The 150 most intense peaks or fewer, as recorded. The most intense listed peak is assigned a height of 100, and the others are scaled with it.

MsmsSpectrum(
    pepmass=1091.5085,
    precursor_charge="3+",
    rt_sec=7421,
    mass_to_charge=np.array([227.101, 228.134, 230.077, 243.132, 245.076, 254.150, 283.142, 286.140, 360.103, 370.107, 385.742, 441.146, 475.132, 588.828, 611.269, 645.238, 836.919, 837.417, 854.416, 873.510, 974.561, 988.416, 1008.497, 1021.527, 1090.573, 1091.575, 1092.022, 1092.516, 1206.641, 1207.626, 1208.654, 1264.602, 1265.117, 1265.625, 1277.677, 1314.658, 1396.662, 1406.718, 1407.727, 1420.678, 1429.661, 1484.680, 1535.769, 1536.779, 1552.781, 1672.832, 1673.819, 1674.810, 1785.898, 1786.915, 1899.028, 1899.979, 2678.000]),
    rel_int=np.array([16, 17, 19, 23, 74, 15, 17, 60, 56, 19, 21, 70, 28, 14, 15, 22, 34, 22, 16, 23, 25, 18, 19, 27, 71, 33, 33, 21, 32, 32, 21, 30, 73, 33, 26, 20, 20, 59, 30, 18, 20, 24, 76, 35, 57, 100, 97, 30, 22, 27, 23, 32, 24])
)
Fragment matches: none
Rank 1: no confident match
Measured neutral mass: 3271.504 Da

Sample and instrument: The specimen is from Homo sapiens. Conditions of this sample: strain: SW1710; material: cultured cells; genotype: empty vector control; health: urothelial carcinoma; medium: DMEM GlutaMAX with 10% fetal calf serum. Proteolysis: trypsin. Spectra were acquired by HCD fragmentation; the instrument was Q Exactive.